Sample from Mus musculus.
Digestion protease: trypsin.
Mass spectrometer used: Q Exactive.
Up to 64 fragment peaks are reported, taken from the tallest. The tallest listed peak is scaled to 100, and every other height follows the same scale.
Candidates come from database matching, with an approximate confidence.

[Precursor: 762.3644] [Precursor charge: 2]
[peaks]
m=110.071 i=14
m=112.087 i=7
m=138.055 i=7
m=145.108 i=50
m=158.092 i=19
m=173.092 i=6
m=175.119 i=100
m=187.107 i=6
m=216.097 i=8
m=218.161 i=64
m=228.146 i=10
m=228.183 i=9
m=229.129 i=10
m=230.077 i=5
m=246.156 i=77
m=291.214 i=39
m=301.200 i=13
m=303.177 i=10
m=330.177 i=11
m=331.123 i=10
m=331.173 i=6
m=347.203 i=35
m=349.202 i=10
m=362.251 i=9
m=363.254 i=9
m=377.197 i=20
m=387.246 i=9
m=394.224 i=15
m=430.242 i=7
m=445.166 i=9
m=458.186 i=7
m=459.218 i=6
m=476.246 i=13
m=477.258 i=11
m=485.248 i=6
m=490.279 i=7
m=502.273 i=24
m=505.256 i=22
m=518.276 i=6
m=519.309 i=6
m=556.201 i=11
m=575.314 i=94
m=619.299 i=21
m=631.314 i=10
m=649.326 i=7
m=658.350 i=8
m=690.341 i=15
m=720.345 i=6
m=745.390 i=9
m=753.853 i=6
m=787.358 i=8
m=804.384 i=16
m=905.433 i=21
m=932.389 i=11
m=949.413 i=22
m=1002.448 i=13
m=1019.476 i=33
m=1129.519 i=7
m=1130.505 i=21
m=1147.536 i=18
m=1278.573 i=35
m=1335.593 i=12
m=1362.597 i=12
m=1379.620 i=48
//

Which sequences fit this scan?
{"[iTRAQ4plex]-TMQNTNDVETAR": "confident, 99%"}

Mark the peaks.
Imm-R-NH3 at 112.09, whole tag at 145.11, y1-NH3 at 158.09, TA internal at 173.09, y1 at 175.12, NT internal at 216.10, a1 at 218.16, y2-H2O at 228.15, y2-NH3 at 229.13, ND internal at 230.08, b1 at 246.16, y3-NH3 at 330.18, TND internal at 331.12, y3 at 347.20, a2 at 349.20, b2 at 377.20, NTND internal at 445.17, NDVE internal at 458.19, y4-NH3 at 459.22, y4 at 476.25, a3 at 477.26, b3 at 505.26, y5 at 575.31, b4 at 619.30, y6 at 690.34, b5 at 720.35, precursor-NH3^2 at 753.85, y7-NH3 at 787.36, y7 at 804.38, y8 at 905.43, b7-NH3 at 932.39, b7 at 949.41, y9-NH3 at 1002.45, y9 at 1019.48, y10-H2O at 1129.52, y10-NH3 at 1130.51, y10 at 1147.54, b10 at 1278.57

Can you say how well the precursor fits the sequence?
The theoretical m/z is 762.3657, which gives an error of -1.6 ppm.

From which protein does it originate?
Catenin beta-1 (Ctnnb1, Q02248), residues 201 to 212.